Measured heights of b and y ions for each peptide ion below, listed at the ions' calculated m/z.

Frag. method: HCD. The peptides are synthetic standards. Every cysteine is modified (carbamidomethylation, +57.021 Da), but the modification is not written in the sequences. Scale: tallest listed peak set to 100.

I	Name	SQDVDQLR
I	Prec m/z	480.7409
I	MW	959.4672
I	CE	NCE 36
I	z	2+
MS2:
(175.119,23%)[y1] (216.098,29%)[b2] (288.203,9%)[y2] (331.125,13%)[b3] (416.262,50%)[y3] (531.289,43%)[y4] (630.357,43%)[y5] (745.384,100%)[y6]

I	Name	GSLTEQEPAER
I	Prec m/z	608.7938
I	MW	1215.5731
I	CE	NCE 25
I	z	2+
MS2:
(145.061,3%)[b2] (175.119,10%)[y1] (258.145,14%)[b3] (304.162,4%)[y2] (359.193,36%)[b4] (365.180,5%)[y6++] (375.199,4%)[y3] (429.701,4%)[y7++] (472.251,100%)[y4] (480.225,34%)[y8++]
(488.235,12%)[b5] (536.767,29%)[y9++] (580.283,4%)[y10++] (601.294,56%)[y5] (616.294,8%)[b6] (729.353,65%)[y6] (745.336,11%)[b7] (842.389,1%)[b8] (858.395,50%)[y7] (959.443,45%)[y8]
(1042.469,1%)[b10] (1072.527,2%)[y9]

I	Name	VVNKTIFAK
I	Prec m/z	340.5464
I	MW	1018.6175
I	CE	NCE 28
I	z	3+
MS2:
(147.113,63%)[y1] (183.113,4%)[y3++] (199.144,19%)[b2] (218.150,57%)[y2] (313.187,3%)[b3] (354.226,15%)[y6++] (365.218,77%)[y3] (411.248,71%)[y7++] (441.282,5%)[b4] (460.782,37%)[y8++]
(478.302,35%)[y4] (542.330,10%)[b5] (579.350,100%)[y5] (707.445,50%)[y6] (821.488,32%)[y7]

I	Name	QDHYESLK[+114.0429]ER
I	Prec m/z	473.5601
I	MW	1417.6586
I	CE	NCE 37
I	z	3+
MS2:
(175.119,66%)[y1] (244.093,3%)[b2] (304.162,71%)[y2] (330.195,2%)[y4++] (337.132,5%)[b5++] (381.152,16%)[b3] (544.215,8%)[b4] (546.299,100%)[y3] (588.294,3%)[y8++] (659.383,19%)[y4]
(746.416,37%)[y5] (760.290,11%)[b6] (873.374,5%)[b7] (875.458,16%)[y6] (1038.521,15%)[y7]